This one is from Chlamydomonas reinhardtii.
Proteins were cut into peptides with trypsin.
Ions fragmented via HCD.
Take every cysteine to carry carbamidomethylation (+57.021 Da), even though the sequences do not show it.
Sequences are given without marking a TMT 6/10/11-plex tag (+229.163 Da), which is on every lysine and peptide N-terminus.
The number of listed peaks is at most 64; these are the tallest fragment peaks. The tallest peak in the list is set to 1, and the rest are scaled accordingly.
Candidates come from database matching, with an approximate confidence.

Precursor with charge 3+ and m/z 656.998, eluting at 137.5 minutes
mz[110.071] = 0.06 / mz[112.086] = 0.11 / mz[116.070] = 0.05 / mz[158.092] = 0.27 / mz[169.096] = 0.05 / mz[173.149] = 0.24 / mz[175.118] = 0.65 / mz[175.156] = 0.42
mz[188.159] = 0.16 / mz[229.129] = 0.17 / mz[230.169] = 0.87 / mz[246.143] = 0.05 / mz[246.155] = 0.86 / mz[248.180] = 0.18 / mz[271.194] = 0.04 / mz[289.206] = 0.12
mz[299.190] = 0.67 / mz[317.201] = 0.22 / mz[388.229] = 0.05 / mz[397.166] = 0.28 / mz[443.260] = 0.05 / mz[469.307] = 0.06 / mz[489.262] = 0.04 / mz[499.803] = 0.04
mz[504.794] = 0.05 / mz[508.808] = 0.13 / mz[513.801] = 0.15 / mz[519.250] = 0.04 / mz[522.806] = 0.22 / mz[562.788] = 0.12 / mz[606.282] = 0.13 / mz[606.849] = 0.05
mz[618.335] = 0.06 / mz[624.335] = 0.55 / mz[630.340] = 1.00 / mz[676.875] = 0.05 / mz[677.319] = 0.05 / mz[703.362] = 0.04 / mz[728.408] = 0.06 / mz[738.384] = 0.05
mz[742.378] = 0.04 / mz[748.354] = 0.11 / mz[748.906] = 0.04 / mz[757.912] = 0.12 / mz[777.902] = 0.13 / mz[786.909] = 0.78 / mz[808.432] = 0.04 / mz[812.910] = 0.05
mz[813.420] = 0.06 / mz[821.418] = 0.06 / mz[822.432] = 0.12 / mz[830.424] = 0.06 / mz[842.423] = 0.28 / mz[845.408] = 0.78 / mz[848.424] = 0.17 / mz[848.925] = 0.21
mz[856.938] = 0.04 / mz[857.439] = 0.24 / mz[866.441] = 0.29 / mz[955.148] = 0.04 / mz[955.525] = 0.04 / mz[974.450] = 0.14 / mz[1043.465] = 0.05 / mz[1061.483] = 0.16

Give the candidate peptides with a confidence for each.
S(ph)PGKSEPAASSGEAR
ID confidence: 99%

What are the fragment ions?
112.086 is Imm-R-NH3, 158.092 is y1-NH3, 169.096 is int. PA, 175.118 is y1, 229.129 is y2-NH3, 230.169 is cleaved tag, 246.155 is y2, 397.166 is b1, 489.262 is b5-H2O++, 513.801 is b6-H3PO4++, 519.250 is y5, 562.788 is b6++, 606.282 is y6, 624.335 is prec-H3PO4+++, 676.875 is b10-H3PO4++, 677.319 is y7, 728.408 is int. PGKSE, 738.384 is y13++, 748.354 is y8, 748.906 is b12-H3PO4++, 777.902 is y14-H2O++, 786.909 is y14++, 813.420 is b13-H3PO4++, 845.408 is y9, 974.450 is y10, 1043.465 is y11-H2O, 1061.483 is y11

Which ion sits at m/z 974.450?
The peak at m/z 974.450 is y10: the last 10 residues (EPAASSGEAR), charge 1+.

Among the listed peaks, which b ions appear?
b1 and b6.